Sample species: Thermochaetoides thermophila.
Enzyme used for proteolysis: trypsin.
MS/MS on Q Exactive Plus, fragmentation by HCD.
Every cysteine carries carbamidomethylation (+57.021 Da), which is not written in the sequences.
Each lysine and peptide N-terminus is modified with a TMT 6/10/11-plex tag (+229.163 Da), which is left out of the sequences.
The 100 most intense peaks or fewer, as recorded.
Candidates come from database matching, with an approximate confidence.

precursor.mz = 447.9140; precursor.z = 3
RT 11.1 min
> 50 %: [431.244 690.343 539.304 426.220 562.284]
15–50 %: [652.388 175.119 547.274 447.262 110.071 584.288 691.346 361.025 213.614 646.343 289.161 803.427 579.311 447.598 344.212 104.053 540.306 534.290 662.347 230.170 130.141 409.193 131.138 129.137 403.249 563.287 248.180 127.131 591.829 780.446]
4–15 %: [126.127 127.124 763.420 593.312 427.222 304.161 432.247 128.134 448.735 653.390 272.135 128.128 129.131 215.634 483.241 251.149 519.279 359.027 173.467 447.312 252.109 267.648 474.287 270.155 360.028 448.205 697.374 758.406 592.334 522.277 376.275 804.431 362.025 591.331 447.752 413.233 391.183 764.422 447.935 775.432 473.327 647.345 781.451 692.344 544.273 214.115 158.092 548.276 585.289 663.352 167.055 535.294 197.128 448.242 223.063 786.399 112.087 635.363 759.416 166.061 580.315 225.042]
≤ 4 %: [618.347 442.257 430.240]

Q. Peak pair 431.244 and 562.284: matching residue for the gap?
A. The gap equals 131.040 and corresponds to methionine (M), which has a residue mass of 131.040.

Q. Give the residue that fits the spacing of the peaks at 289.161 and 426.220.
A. The spacing comes out at 137.059. That corresponds to histidine (H), residue mass 137.059.

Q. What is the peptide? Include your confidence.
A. NSMQIIHNR
How sure: 0.99

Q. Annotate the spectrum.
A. 104.053: Imm-M; 110.071: Imm-H; 112.087: Imm-R-17; 126.127: reporter; 127.124: reporter; 127.131: reporter; 128.128: reporter; 128.134: reporter; 129.131: reporter; 129.137: reporter; 130.141: reporter; 131.138: reporter; 158.092: y1-17; 175.119: y1; 213.614: y3(2+); 214.115: y3(2+) M+1; 230.170: whole tag; 251.149: internal-IH; 252.109: internal-HN; 270.155: y4(2+); 272.135: y2-17; 289.161: y2; 344.212: b1; 403.249: a2; 409.193: y3-17; 413.233: b2-18; 426.220: y3; 427.222: y3 M+1; 431.244: b2; 432.247: b2 M+1; 522.277: y4-17; 534.290: a3; 535.294: a3 M+1; 539.304: y4; 540.306: y4 M+1; 544.273: b3-18; 562.284: b3; 563.287: b3 M+1; 635.363: y5-17; 652.388: y5; 653.390: y5 M+1; 662.347: a4; 663.352: a4 M+1; 690.343: b4; 691.346: b4 M+1; 692.344: b4 M+2; 763.420: y6-17; 764.422: y6-17 M+1; 775.432: a5; 780.446: y6; 781.451: y6 M+1; 786.399: b5-17; 803.427: b5; 804.431: b5 M+1

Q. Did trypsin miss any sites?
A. No missed cleavages.

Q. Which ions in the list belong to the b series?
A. b1, b2, b3, b4 and b5.

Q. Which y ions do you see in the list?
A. y1, y2, y3, y4, y5 and y6.

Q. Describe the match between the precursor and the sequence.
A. The calculated value is m/z 447.9135, and the resulting error is +1.2 ppm.